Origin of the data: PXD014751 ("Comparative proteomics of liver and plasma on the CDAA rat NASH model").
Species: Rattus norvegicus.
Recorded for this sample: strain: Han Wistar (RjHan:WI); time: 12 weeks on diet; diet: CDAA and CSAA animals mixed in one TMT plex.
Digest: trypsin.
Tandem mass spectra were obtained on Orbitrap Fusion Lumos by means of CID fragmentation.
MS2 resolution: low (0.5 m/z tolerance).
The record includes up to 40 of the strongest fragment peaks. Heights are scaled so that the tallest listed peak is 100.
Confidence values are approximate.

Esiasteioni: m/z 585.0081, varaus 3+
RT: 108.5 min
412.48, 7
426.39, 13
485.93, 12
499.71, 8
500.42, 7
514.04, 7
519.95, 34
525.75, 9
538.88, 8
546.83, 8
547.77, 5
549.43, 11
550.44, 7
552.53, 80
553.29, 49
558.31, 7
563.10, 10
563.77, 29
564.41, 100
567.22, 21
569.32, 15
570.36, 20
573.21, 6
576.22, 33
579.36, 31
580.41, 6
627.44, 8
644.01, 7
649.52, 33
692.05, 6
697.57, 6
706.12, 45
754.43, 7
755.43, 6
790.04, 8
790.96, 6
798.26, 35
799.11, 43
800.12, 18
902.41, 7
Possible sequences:
  [TMT6plex]-K[TMT6plex]TYFQGNLPAR (99%)
Modified residues: a TMT 6/10/11-plex tag on the N-terminus and a TMT 6/10/11-plex tag on K1; Elemental formula: C75[13C]8H131N19[15N]2O20; Theoretical neutral mass: 1752.0088 Da; Explained intensity: 27%; Bonds covered: 8 of 10; Protein match: 2-iminobutanoate/2-iminopropanoate deaminase (Rida, P52759); Neutral mass: 1752.002 Da; Specificity: one end was not made by the enzyme; Order taken from the database: K1-Y3
Interpreted peaks: y5+ 570.36, y6+ 627.44, y8+ 902.41, b3++ 426.39, b4++ 499.71, b5++ 563.77, b7++ 649.52, b8++ 706.12, b9++ 754.43, b10++ 790.04, precursor-H2O+++ 579.36